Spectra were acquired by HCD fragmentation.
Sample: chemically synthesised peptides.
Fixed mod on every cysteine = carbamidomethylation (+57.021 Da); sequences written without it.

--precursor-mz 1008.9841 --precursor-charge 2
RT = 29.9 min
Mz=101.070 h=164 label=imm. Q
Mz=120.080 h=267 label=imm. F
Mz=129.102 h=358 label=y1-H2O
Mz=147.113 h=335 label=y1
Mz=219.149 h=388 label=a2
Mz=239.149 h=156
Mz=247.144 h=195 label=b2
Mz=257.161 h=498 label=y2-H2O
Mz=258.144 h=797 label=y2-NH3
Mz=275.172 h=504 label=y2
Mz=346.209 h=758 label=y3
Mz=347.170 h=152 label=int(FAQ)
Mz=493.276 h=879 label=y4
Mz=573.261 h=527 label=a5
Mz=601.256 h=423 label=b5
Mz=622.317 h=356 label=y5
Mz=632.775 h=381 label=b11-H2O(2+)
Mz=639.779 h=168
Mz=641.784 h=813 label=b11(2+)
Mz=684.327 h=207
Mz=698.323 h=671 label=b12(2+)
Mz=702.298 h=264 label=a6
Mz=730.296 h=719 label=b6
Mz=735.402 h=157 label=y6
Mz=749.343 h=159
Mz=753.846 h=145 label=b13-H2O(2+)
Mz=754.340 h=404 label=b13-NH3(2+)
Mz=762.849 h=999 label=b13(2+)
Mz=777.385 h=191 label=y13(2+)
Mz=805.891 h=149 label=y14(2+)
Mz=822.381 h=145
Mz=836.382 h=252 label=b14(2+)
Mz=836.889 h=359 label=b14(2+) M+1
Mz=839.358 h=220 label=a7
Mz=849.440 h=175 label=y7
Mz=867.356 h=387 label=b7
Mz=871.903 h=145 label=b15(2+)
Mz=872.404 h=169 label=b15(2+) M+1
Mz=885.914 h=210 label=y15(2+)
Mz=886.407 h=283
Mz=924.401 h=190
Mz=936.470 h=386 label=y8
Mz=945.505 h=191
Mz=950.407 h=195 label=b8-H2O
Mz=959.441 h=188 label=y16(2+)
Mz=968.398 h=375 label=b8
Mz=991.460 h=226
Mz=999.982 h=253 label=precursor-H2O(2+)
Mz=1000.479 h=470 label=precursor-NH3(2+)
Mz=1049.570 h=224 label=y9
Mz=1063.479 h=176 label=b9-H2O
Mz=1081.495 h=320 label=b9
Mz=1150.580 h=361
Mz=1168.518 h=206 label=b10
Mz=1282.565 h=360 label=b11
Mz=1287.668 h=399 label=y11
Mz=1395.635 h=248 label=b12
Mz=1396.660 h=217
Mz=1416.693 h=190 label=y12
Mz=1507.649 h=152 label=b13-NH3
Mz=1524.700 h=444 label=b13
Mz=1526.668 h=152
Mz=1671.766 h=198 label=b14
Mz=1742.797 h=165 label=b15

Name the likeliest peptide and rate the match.
VFCGHEHTLSNLEFAQK
Reliability: confident, 99%

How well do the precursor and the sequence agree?
The mass error is +0.6 ppm, as the calculated m/z is 1008.9834.

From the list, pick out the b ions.
b2, b5, b6, b7, b8, b9, b10, b11, b12, b13, b14 and b15.

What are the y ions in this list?
y1, y2, y3, y4, y5, y6, y7, y8, y9, y11, y12, y13, y14, y15 and y16.

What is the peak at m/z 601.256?
The signal at m/z 601.256 is annotated b5: the first 5 residues (VFCGH), charge 1+.